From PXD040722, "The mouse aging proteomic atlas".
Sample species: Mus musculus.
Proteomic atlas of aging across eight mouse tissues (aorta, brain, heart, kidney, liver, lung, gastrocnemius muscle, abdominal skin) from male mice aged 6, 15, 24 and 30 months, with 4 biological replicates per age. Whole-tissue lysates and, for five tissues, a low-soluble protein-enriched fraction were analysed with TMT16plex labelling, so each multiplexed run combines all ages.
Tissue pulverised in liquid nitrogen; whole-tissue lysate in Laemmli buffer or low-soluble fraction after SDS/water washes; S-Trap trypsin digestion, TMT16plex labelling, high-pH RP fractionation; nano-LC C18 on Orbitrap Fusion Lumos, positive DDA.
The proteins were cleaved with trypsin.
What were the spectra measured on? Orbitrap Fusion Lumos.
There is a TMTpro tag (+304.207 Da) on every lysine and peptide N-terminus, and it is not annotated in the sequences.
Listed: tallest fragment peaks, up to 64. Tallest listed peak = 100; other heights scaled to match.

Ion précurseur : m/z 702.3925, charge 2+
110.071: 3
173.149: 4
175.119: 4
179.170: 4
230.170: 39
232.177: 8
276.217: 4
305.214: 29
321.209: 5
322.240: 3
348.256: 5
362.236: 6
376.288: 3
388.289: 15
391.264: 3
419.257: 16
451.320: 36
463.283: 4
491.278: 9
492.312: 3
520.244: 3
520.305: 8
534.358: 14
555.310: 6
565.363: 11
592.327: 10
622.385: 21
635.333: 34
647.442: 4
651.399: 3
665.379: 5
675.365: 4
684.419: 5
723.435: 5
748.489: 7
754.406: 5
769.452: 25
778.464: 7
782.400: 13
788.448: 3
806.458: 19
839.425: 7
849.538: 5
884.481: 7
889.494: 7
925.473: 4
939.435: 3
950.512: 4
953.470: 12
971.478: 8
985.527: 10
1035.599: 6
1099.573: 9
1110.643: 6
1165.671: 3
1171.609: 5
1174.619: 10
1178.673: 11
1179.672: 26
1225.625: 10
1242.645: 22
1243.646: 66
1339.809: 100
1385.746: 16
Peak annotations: 305.21: intact tag, 391.26: a1, 419.26: b1, 451.32: y1, 492.31: a2, 520.31: b2, 565.36: y2, 622.39: y3, 635.33: b3, 754.41: a4, 769.45: y4, 782.40: b4, 839.43: b5, 884.48: y5, 925.47: a6, 953.47: b6, 985.53: y6
What it could be:
  NTDFGNK, 99%
Calculated monoisotopic mass: 1402.7702 Da; Precursor error: +0.2 ppm; Share of listed intensity explained: 32%; Bond coverage: 6 of 6; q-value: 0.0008; Source protein: Receptor-transporting protein 4 (Rtp4, Q9ER80); Protein positions: 201-207; Organism: Mus musculus; Observed mass: 1402.770 Da